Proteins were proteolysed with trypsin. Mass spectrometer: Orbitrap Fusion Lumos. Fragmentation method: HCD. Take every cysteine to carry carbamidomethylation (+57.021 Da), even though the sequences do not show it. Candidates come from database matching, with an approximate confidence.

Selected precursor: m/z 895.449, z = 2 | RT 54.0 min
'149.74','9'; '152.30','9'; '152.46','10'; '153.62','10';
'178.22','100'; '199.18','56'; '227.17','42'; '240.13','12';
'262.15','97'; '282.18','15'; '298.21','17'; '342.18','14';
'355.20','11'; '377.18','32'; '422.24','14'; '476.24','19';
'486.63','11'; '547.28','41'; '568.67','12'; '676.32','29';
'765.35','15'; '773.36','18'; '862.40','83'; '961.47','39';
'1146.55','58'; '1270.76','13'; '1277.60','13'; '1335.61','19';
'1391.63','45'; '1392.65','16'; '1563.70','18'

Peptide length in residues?
17 amino acid residues.

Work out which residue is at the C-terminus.
That is arginine (R).

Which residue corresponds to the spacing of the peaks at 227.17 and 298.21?
The match is alanine (A): gap 71.04, residue mass 71.04.

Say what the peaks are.
262.15 -> y2, 377.18 -> y3, 476.24 -> y4, 547.28 -> y5, 676.32 -> y6, 862.40 -> y7, 961.47 -> y8, 1146.55 -> y10, 1277.60 -> y11, 1391.63 -> y13, 227.17 -> b2, 298.21 -> b3, 773.36 -> y15-18^2, 199.18 -> a2

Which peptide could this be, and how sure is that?
LIATGGMGQVWEAVDSR
Assignment confidence: near certain, 99%
Other possibilities: n/a

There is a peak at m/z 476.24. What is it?
The peak at m/z 476.24 is y4: the last 4 residues (VDSR), charge 1+.

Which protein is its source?
non-specific serine/threonine protein kinase (pknA, I7F4E4), residues 18 to 34.

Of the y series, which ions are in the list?
y2, y3, y4, y5, y6, y7, y8, y10, y11 and y13.

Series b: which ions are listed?
b2 and b3.